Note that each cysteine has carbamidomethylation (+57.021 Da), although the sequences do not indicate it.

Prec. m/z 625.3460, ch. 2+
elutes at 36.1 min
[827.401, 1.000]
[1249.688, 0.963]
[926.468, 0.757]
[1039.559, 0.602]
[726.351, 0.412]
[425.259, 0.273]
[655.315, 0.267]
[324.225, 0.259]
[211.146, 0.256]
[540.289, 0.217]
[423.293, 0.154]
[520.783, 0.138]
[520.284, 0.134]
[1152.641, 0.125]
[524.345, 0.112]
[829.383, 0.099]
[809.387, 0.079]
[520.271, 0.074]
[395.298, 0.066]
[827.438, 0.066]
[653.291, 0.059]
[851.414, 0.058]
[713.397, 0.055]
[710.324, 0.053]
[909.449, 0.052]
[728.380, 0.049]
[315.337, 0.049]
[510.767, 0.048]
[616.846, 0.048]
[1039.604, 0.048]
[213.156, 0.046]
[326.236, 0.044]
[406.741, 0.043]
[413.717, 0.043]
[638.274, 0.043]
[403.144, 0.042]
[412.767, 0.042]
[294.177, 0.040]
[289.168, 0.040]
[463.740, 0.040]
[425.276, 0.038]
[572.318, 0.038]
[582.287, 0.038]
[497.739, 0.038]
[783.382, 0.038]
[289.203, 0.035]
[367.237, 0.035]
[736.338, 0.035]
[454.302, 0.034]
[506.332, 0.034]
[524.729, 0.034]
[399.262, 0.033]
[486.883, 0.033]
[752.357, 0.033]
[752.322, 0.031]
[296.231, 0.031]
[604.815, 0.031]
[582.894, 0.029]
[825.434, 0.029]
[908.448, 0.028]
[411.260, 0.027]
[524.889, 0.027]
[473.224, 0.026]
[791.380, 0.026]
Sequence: PLIVTADDHLR
Chance of being right: 99%
Close rivals: n/a
Modified residues: none
Chemical formula: C55H92N16O17
Theoretical neutral mass: 1248.6826 Da
Precursor error: -4.1 ppm
Explained intensity: 78%
Bonds covered: 8 of 10
Peak assignments: y7 (827.401); prec (1249.688); y8 (926.468); y9 (1039.559); y6 (726.351); y3 (425.259); y5 (655.315); b3 (324.225); b2 (211.146); y4 (540.289); b4 (423.293); y9^2 13C (520.783); y9^2 (520.284); y10 (1152.641); b5 (524.345); y7-H2O (809.387); y8-NH3 (909.449); prec-NH3^2 (616.846); int. TADD (403.144); y8^2 (463.740); b5-H2O (506.332); a3 (296.231); b8 (825.434); y8-H2O (908.448)

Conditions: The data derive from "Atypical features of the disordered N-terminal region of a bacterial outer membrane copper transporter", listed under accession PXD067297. Source species: Caulobacter vibrioides NA1000. Sample conditions: strain: NA1000; medium: PYE. The proteins were cleaved with trypsin. Instrument | timsTOF Pro.